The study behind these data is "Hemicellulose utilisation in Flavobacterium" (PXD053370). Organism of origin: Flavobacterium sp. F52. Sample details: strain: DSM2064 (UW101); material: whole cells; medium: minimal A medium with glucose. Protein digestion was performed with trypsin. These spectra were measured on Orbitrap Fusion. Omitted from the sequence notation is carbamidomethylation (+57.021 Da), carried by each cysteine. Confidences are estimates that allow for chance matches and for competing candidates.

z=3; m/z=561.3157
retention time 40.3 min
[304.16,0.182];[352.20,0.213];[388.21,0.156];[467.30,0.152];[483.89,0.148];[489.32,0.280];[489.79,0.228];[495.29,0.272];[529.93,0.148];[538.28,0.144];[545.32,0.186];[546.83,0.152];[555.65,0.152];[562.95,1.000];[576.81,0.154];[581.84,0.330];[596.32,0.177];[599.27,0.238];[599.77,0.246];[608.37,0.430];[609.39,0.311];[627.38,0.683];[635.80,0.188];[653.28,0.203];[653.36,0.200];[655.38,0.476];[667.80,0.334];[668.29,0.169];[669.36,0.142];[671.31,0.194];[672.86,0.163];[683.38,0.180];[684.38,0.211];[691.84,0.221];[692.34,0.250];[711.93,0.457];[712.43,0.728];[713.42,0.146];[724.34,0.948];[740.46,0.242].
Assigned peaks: 627.38 [y6], 740.46 [y7], 489.79 [y9++], 581.84 [y11++], 655.38 [y12++], 711.93 [y13++], 576.81 [b10++], 555.65 [precursor-NH3+++], 712.43 [y13++ iso1]
Sequences that fit:
#1 MQIFAITHLPQIAAK (high, 99%)
Theoretical neutral mass: 1680.9385 Da | Mass error: -7.9 ppm | Backbone bonds with an ion: 7 of 14 | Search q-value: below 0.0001 | Order not fixed by the main ion series: M1-Q2, A5-I6, T7-H8, Q11-K15